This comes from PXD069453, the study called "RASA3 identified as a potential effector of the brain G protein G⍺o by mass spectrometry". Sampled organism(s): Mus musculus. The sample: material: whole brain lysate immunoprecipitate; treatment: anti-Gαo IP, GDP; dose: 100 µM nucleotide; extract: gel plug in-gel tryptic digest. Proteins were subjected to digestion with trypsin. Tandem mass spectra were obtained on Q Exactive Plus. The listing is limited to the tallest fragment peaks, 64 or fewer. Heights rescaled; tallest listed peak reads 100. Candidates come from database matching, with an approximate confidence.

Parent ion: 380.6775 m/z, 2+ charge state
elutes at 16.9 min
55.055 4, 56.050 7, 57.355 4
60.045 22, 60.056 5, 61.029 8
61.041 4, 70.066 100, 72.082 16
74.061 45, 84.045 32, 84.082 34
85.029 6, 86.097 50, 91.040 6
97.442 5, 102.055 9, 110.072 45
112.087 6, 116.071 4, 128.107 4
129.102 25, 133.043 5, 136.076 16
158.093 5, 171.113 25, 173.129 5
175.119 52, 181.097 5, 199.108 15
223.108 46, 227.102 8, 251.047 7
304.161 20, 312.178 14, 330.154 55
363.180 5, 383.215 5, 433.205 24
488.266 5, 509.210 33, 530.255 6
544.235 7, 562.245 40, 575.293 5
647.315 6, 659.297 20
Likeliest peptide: TPENTQA (prob. 95%)
Calculated monoisotopic mass: 759.3399 Da | Mass error: +0.7 ppm | Bond coverage: 3 of 6 | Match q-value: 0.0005 | Source protein: Histone H1.8 (H1.8, Q8VIK3) | Organism: Mus musculus | Order taken from the database: N4-A7
Ions assigned:
y_4+	433.205
y_5+	562.245
y_6+	659.297
b_2+	199.108
y_5-H2O+	544.235
b_2-H2O+	181.097
a_1+	74.061
a_2+	171.113
imm. P	70.066
imm. E-H2O	84.045
imm. E	102.055